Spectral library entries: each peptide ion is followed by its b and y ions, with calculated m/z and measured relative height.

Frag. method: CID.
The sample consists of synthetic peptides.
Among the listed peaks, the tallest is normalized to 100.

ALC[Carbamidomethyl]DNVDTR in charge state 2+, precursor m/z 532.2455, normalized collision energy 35
1. MZ 175.119 | abundance 2 | label y1
2. MZ 185.128 | abundance 7 | label b2
3. MZ 276.167 | abundance 13 | label y2
4. MZ 345.159 | abundance 14 | label b3
5. MZ 360.170 | abundance 1 | label y6++
6. MZ 391.194 | abundance 23 | label y3
7. MZ 440.185 | abundance 100 | label y7++
8. MZ 460.186 | abundance 5 | label b4
9. MZ 490.262 | abundance 8 | label y4
10. MZ 496.727 | abundance 10 | label y8++
11. MZ 574.229 | abundance 3 | label b5
12. MZ 604.305 | abundance 13 | label y5
13. MZ 673.297 | abundance 8 | label b6
14. MZ 719.332 | abundance 33 | label y6
15. MZ 788.324 | abundance 7 | label b7
16. MZ 879.362 | abundance 52 | label y7
17. MZ 889.372 | abundance 1 | label b8
18. MZ 992.447 | abundance 1 | label y8

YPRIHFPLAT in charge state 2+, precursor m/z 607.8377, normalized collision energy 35
1. MZ 191.103 | abundance 1 | label y2
2. MZ 261.123 | abundance 1 | label b2
3. MZ 304.187 | abundance 1 | label y3
4. MZ 334.187 | abundance 1 | label b5++
5. MZ 401.239 | abundance 16 | label y4
6. MZ 407.722 | abundance 4 | label b6++
7. MZ 417.224 | abundance 1 | label b3
8. MZ 456.248 | abundance 10 | label b7++
9. MZ 477.780 | abundance 1 | label y8++
10. MZ 512.790 | abundance 31 | label b8++
11. MZ 526.306 | abundance 2 | label y9++
12. MZ 530.309 | abundance 2 | label b4
13. MZ 548.308 | abundance 100 | label y5
14. MZ 548.309 | abundance 100 | label b9++
15. MZ 667.367 | abundance 12 | label b5
16. MZ 685.367 | abundance 1 | label y6
17. MZ 798.451 | abundance 1 | label y7
18. MZ 814.436 | abundance 40 | label b6
19. MZ 911.489 | abundance 1 | label b7
20. MZ 954.552 | abundance 1 | label y8
21. MZ 1024.573 | abundance 1 | label b8
22. MZ 1051.605 | abundance 1 | label y9
23. MZ 1095.610 | abundance 1 | label b9

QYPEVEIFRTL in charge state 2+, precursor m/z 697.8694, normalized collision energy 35
1. MZ 233.150 | abundance 6 | label y2
2. MZ 292.129 | abundance 18 | label b2
3. MZ 325.205 | abundance 1 | label y5++
4. MZ 389.182 | abundance 26 | label b3
5. MZ 389.251 | abundance 26 | label y3
6. MZ 439.261 | abundance 1 | label y7++
7. MZ 518.225 | abundance 4 | label b4
8. MZ 536.319 | abundance 47 | label y4
9. MZ 552.308 | abundance 100 | label y9++
10. MZ 581.798 | abundance 21 | label b9++
11. MZ 617.293 | abundance 10 | label b5
12. MZ 632.322 | abundance 24 | label b10++
13. MZ 649.403 | abundance 31 | label y5
14. MZ 746.336 | abundance 3 | label b6
15. MZ 778.446 | abundance 34 | label y6
16. MZ 859.420 | abundance 6 | label b7
17. MZ 877.514 | abundance 14 | label y7
18. MZ 1006.488 | abundance 6 | label b8
19. MZ 1006.557 | abundance 6 | label y8
20. MZ 1103.609 | abundance 80 | label y9
21. MZ 1162.589 | abundance 3 | label b9
22. MZ 1263.637 | abundance 1 | label b10

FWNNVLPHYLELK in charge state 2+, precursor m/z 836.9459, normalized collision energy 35
1. MZ 260.197 | abundance 2 | label y2
2. MZ 334.155 | abundance 6 | label b2
3. MZ 389.239 | abundance 1 | label y3
4. MZ 401.727 | abundance 1 | label y6++
5. MZ 448.198 | abundance 3 | label b3
6. MZ 450.253 | abundance 1 | label y7++
7. MZ 502.324 | abundance 5 | label y4
8. MZ 506.795 | abundance 1 | label y8++
9. MZ 556.329 | abundance 1 | label y9++
10. MZ 562.241 | abundance 5 | label b4
11. MZ 586.288 | abundance 1 | label b9++
12. MZ 613.351 | abundance 1 | label y10++
13. MZ 661.309 | abundance 24 | label b5
14. MZ 665.387 | abundance 5 | label y5
15. MZ 670.372 | abundance 10 | label y11++
16. MZ 707.351 | abundance 2 | label b11++
17. MZ 763.412 | abundance 4 | label y12++
18. MZ 763.893 | abundance 4 | label b12++
19. MZ 774.393 | abundance 14 | label b6
20. MZ 802.446 | abundance 7 | label y6
21. MZ 871.446 | abundance 1 | label b7
22. MZ 899.499 | abundance 100 | label y7
23. MZ 1008.505 | abundance 4 | label b8
24. MZ 1012.583 | abundance 82 | label y8
25. MZ 1111.651 | abundance 11 | label y9
26. MZ 1171.568 | abundance 5 | label b9
27. MZ 1225.694 | abundance 9 | label y10
28. MZ 1284.652 | abundance 4 | label b10
29. MZ 1339.737 | abundance 10 | label y11
30. MZ 1413.695 | abundance 11 | label b11
31. MZ 1525.816 | abundance 1 | label y12
32. MZ 1526.779 | abundance 5 | label b12

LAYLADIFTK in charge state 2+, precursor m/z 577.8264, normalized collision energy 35
1. MZ 185.128 | abundance 13 | label b2
2. MZ 248.160 | abundance 8 | label y2
3. MZ 312.174 | abundance 1 | label y5++
4. MZ 347.692 | abundance 1 | label y6++
5. MZ 348.192 | abundance 36 | label b3
6. MZ 395.229 | abundance 18 | label y3
7. MZ 404.234 | abundance 1 | label y7++
8. MZ 461.276 | abundance 24 | label b4
9. MZ 485.766 | abundance 63 | label y8++
10. MZ 508.313 | abundance 7 | label y4
11. MZ 521.284 | abundance 2 | label y9++
12. MZ 532.313 | abundance 19 | label b5
13. MZ 623.340 | abundance 37 | label y5
14. MZ 647.340 | abundance 6 | label b6
15. MZ 694.377 | abundance 100 | label y6
16. MZ 760.424 | abundance 11 | label b7
17. MZ 807.461 | abundance 44 | label y7
18. MZ 907.492 | abundance 11 | label b8
19. MZ 970.524 | abundance 80 | label y8
20. MZ 1008.540 | abundance 5 | label b9
21. MZ 1041.562 | abundance 6 | label y9

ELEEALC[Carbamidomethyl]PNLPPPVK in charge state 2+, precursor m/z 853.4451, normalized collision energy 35
1. MZ 243.134 | abundance 1 | label b2
2. MZ 246.181 | abundance 1 | label y2
3. MZ 343.234 | abundance 5 | label y3
4. MZ 372.177 | abundance 5 | label b3
5. MZ 431.263 | abundance 1 | label y8++
6. MZ 440.287 | abundance 14 | label y4
7. MZ 501.219 | abundance 3 | label b4
8. MZ 511.279 | abundance 1 | label y9++
9. MZ 537.340 | abundance 93 | label y5
10. MZ 567.821 | abundance 1 | label y10++
11. MZ 572.256 | abundance 9 | label b5
12. MZ 603.339 | abundance 2 | label y11++
13. MZ 650.424 | abundance 7 | label y6
14. MZ 667.860 | abundance 5 | label y12++
15. MZ 685.340 | abundance 35 | label b6
16. MZ 732.382 | abundance 6 | label y13++
17. MZ 764.466 | abundance 2 | label y7
18. MZ 788.924 | abundance 2 | label y14++
19. MZ 845.371 | abundance 16 | label b7
20. MZ 861.519 | abundance 92 | label y8
21. MZ 942.424 | abundance 1 | label b8
22. MZ 1021.550 | abundance 100 | label y9
23. MZ 1056.467 | abundance 5 | label b9
24. MZ 1134.634 | abundance 31 | label y10
25. MZ 1169.551 | abundance 70 | label b10
26. MZ 1205.671 | abundance 12 | label y11
27. MZ 1266.604 | abundance 6 | label b11
28. MZ 1334.714 | abundance 6 | label y12
29. MZ 1363.656 | abundance 1 | label b12
30. MZ 1460.709 | abundance 1 | label b13
31. MZ 1463.756 | abundance 1 | label y13
32. MZ 1559.777 | abundance 10 | label b14

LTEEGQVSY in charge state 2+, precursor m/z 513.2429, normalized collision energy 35
1. MZ 182.081 | abundance 65 | label y1
2. MZ 215.139 | abundance 24 | label b2
3. MZ 269.113 | abundance 5 | label y2
4. MZ 344.182 | abundance 3 | label b3
5. MZ 368.182 | abundance 1 | label y3
6. MZ 473.224 | abundance 16 | label b4
7. MZ 496.240 | abundance 43 | label y4
8. MZ 530.246 | abundance 2 | label b5
9. MZ 553.262 | abundance 17 | label y5
10. MZ 658.304 | abundance 3 | label b6
11. MZ 682.304 | abundance 1 | label y6
12. MZ 757.373 | abundance 4 | label b7
13. MZ 811.347 | abundance 78 | label y7
14. MZ 844.405 | abundance 100 | label b8
15. MZ 912.395 | abundance 35 | label y8

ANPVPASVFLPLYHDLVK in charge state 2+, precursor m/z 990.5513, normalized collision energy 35
1. MZ 283.140 | abundance 1 | label b3
2. MZ 359.265 | abundance 1 | label y3
3. MZ 382.208 | abundance 11 | label b4
4. MZ 474.292 | abundance 2 | label y4
5. MZ 479.261 | abundance 1 | label b5
6. MZ 549.321 | abundance 1 | label y9++
7. MZ 550.298 | abundance 2 | label b6
8. MZ 611.351 | abundance 3 | label y5
9. MZ 637.330 | abundance 1 | label b7
10. MZ 672.390 | abundance 1 | label y11++
11. MZ 715.906 | abundance 1 | label y12++
12. MZ 736.399 | abundance 7 | label b8
13. MZ 751.424 | abundance 1 | label y13++
14. MZ 774.414 | abundance 4 | label y6
15. MZ 799.951 | abundance 96 | label y14++
16. MZ 811.422 | abundance 5 | label b15++
17. MZ 849.485 | abundance 1 | label y15++
18. MZ 867.964 | abundance 1 | label b16++
19. MZ 883.467 | abundance 5 | label b9
20. MZ 887.499 | abundance 1 | label y7
21. MZ 898.011 | abundance 78 | label y16++
22. MZ 955.033 | abundance 2 | label y17++
23. MZ 984.551 | abundance 11 | label y8
24. MZ 996.551 | abundance 1 | label b10
25. MZ 1093.604 | abundance 1 | label b11
26. MZ 1097.635 | abundance 12 | label y9
27. MZ 1206.688 | abundance 1 | label b12
28. MZ 1244.704 | abundance 32 | label y10
29. MZ 1343.772 | abundance 8 | label y11
30. MZ 1369.751 | abundance 1 | label b13
31. MZ 1430.804 | abundance 7 | label y12
32. MZ 1501.841 | abundance 2 | label y13
33. MZ 1506.810 | abundance 1 | label b14
34. MZ 1598.894 | abundance 100 | label y14
35. MZ 1621.837 | abundance 1 | label b15
36. MZ 1697.963 | abundance 1 | label y15
37. MZ 1734.921 | abundance 1 | label b16
38. MZ 1795.015 | abundance 1 | label y16
39. MZ 1833.990 | abundance 1 | label b17

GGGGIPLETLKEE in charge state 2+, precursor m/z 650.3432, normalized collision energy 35
1. MZ 229.093 | abundance 4 | label b4
2. MZ 277.103 | abundance 2 | label y2
3. MZ 342.177 | abundance 22 | label b5
4. MZ 405.198 | abundance 10 | label y3
5. MZ 431.232 | abundance 1 | label y7++
6. MZ 439.230 | abundance 1 | label b6
7. MZ 479.758 | abundance 6 | label y8++
8. MZ 512.295 | abundance 1 | label b11++
9. MZ 518.282 | abundance 7 | label y4
10. MZ 536.300 | abundance 3 | label y9++
11. MZ 552.314 | abundance 4 | label b7
12. MZ 564.811 | abundance 1 | label y10++
13. MZ 576.817 | abundance 9 | label b12++
14. MZ 593.322 | abundance 2 | label y11++
15. MZ 619.330 | abundance 9 | label y5
16. MZ 621.832 | abundance 2 | label y12++
17. MZ 681.357 | abundance 5 | label b8
18. MZ 748.372 | abundance 5 | label y6
19. MZ 782.404 | abundance 6 | label b9
20. MZ 861.456 | abundance 1 | label y7
21. MZ 895.488 | abundance 10 | label b10
22. MZ 958.509 | abundance 100 | label y8
23. MZ 1023.583 | abundance 11 | label b11
24. MZ 1071.593 | abundance 1 | label y9
25. MZ 1128.615 | abundance 1 | label y10
26. MZ 1152.626 | abundance 3 | label b12
27. MZ 1185.636 | abundance 1 | label y11